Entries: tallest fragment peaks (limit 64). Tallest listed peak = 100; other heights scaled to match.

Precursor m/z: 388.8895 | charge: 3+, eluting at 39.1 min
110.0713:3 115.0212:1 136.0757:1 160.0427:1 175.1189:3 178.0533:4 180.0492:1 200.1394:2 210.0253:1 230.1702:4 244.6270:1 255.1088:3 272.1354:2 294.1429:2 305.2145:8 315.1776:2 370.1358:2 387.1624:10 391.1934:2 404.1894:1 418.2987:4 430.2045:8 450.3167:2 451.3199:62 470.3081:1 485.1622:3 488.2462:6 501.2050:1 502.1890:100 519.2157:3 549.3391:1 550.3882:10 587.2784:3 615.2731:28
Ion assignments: 255.1088 b2-NH3; 272.1354 b2; 305.2145 cleaved tag; 370.1358 b3-NH3; 387.1624 b3; 451.3199 y1; 485.1622 b4-NH3; 502.1890 b4; 550.3882 y2; 587.2784 a5; 615.2731 b5
Ranking:
1) DRDDIVK(tmtpro) | near certain
PTMs: a TMTpro tag on K7
Monoisotopic mass: 1163.6471 Da
Mass error: -0.4 ppm
Share of listed intensity explained: 80%
Bonds covered: 5 of 6
Taxon: Mus musculus
Residues the ladder does not order: D1-R2

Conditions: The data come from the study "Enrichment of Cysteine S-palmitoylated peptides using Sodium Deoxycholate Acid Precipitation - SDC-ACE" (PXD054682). The study's record names Acyrthosiphon pisum and Mus musculus. Conditions of this sample: material: tissue membrane protein fraction (pooled TMT mix of six tissues); tmt channels: kidney, heart, brain, liver, brown adipose tissue, white adipose tissue (2 replicates each), tissue mixture; extract: SDC-ACE enriched de-palmitoylated peptides; method: TMTpro labelling, high pH RP fractionation, Orbitrap Exploris 480, HCD; fraction: high pH fraction 04. For digestion, trypsin was used. The spectra were recorded with HCD fragmentation.